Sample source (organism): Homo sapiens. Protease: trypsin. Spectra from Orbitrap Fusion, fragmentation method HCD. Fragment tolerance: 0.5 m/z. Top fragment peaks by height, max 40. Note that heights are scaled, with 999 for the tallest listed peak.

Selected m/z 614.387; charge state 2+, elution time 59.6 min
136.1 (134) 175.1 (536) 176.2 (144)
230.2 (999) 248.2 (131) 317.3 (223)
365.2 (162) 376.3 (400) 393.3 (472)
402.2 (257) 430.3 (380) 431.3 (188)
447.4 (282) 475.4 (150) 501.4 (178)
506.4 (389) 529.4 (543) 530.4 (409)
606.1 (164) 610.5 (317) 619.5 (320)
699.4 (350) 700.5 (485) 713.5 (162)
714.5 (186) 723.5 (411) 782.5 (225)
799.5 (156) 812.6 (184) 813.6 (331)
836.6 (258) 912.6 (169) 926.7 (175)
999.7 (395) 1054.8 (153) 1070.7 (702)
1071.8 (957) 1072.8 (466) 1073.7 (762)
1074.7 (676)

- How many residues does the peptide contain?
  Residues: 9.

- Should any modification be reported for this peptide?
  The answer is yes: a TMT 6/10/11-plex tag on the N-terminus.

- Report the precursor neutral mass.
  The m/z less the proton mass (1.00728), all multiplied by 2, is 1226.759 Da.

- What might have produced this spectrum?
  [TMT6plex]-SLVPSVLQR
Posterior probability: 0.98

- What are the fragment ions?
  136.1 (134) [?] 175.1 (536) [y1+] 176.2 (144) [?]
230.2 (999) [?] 248.2 (131) [?] 317.3 (223) [b1+]
365.2 (162) [?] 376.3 (400) [?] 393.3 (472) [?]
402.2 (257) [a2+] 430.3 (380) [b2+] 431.3 (188) [?]
447.4 (282) [y8-H2O++] 475.4 (150) [?] 501.4 (178) [a3+]
506.4 (389) [?] 529.4 (543) [b3+] 530.4 (409) [?]
606.1 (164) [?] 610.5 (317) [?] 619.5 (320) [?]
699.4 (350) [y6+] 700.5 (485) [?] 713.5 (162) [b5+]
714.5 (186) [?] 723.5 (411) [?] 782.5 (225) [?]
799.5 (156) [?] 812.6 (184) [b6+] 813.6 (331) [?]
836.6 (258) [?] 912.6 (169) [?] 926.7 (175) [?]
999.7 (395) [?] 1054.8 (153) [?] 1070.7 (702) [?]
1071.8 (957) [?] 1072.8 (466) [?] 1073.7 (762) [?]
1074.7 (676) [?]

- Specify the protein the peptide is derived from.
  Cryptic family protein 1B (CFC1B, P0CG36), residues 201 to 209 (other genes whose proteins hold it: 1).

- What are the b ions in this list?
  b1, b2, b3, b5 and b6.

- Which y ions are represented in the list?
  y1 and y6.

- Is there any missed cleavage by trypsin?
  It has none.